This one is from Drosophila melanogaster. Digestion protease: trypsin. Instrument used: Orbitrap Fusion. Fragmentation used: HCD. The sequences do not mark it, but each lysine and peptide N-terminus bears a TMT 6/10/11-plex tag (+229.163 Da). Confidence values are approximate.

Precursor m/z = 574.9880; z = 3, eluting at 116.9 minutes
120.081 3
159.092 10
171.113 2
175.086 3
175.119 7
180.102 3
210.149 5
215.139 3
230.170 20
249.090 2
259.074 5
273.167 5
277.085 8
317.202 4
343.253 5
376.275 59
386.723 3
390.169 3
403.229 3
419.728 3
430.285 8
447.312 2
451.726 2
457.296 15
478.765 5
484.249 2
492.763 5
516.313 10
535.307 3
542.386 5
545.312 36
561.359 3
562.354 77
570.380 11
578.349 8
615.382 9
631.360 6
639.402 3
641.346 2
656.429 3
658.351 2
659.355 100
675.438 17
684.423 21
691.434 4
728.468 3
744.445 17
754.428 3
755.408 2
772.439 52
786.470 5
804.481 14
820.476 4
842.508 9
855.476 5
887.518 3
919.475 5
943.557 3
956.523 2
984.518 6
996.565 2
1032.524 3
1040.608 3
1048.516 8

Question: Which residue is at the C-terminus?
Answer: K, lysine.

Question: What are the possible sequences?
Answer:
#1 SLDNLM[Oxidation]ELWK: 99%

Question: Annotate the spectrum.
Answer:
mz,ion
659.355,b4
562.354,y2
376.275,y1
772.439,b5
545.312,b3
230.170,intact tag
744.445,a5
675.438,y3
804.481,y4
159.092,immonium W
277.085,int(M[Oxidation]E)
1048.516,b7
430.285,b2
631.360,a4
984.518,b7-CH4SO
786.470,y4-H2O
273.167,y2-NH3²⁺
259.074,int(M[Oxidation]E-H2O)
855.476,b6-CH4SO
919.475,b6
317.202,b1
887.518,y5-CH4SO
754.428,b5-H2O
390.169,int(LM[Oxidation]E)
249.090,int(M[Oxidation]E-CO)
755.408,b5-NH3
641.346,b4-H2O

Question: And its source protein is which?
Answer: Short stop, isoform H (shot, A1Z9J3), residues 1121 to 1130.

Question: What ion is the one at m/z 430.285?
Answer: m/z 430.285 is b2: the first 2 residues (SL), charge 1+.